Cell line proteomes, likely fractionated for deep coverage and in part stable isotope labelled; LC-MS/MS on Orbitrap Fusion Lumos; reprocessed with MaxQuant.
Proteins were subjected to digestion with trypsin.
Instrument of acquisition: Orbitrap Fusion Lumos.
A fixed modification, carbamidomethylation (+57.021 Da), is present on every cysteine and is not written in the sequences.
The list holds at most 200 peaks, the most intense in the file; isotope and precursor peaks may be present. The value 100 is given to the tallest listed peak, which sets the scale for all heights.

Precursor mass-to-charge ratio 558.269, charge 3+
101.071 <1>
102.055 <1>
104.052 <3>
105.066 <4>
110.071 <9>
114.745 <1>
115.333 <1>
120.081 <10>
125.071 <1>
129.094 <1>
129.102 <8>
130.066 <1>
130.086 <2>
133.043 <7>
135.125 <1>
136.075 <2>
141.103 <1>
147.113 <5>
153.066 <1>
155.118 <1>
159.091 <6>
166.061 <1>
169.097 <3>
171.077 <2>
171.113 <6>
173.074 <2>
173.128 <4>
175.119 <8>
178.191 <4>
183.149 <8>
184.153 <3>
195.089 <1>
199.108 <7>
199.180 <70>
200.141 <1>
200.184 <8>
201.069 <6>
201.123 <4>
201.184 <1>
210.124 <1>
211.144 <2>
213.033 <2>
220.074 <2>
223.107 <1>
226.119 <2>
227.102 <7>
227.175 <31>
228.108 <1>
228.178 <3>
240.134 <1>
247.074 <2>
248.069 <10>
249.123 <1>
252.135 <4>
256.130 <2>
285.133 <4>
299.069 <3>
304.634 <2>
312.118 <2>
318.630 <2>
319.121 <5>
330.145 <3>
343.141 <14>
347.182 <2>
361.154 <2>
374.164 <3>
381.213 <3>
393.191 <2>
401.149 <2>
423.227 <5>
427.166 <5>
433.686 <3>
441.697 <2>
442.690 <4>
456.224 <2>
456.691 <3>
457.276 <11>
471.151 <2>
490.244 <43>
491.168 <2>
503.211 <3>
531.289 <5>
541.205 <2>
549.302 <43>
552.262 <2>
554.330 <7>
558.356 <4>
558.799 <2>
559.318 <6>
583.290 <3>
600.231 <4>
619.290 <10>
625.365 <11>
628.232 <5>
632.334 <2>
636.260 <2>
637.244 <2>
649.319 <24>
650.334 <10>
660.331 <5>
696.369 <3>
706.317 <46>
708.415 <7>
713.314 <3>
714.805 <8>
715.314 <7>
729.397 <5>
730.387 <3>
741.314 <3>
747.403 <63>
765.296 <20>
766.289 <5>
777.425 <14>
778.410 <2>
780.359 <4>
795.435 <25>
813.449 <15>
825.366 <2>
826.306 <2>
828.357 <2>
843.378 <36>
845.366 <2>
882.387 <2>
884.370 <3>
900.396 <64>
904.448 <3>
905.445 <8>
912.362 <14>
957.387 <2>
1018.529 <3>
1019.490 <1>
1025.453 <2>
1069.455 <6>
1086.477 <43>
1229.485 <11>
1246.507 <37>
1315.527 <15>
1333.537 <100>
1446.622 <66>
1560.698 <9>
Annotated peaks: 102.055 imm E, 104.052 imm M, 110.071 imm H, 133.043 imm C(cam), 159.091 imm W, 173.128 int(IS-28), 175.119 y1, 195.089 int(GH), 199.108 int(EP-28), 199.180 a2, 200.184 a2+i, 201.123 int(IS), 220.074 int(SC-28), 227.102 int(EP), 227.175 b2, 228.108 int(EP)+i, 228.178 b2+i, 248.069 int(SC), 343.141 int(ISC-18), 361.154 int(ISC), 393.191 y3, 441.697 y8-18(2+), 490.244 y4, 491.168 int(SCWG), 552.262 parent-18(3+), 619.290 y5, 706.317 y6, 714.805 y12-18(2+), 780.359 y13(2+), 825.366 y7-18, 843.378 y7, 882.387 y8-18, 900.396 y8, 1069.455 y9-17, 1086.477 y9, 1229.485 y10-17, 1246.507 y10, 1315.527 y11-18, 1333.537 y11, 1446.622 y12
Candidate sequences:
- LLISCWGHSEPSMR [secure]
Modified residues: only the fixed ones | Elemental formula: C72H113N21O21S2 | Cleavages seen: 12 of 13 | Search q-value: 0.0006 | Observed mass: 1671.785 Da | Stretches of unproven order: S12-M13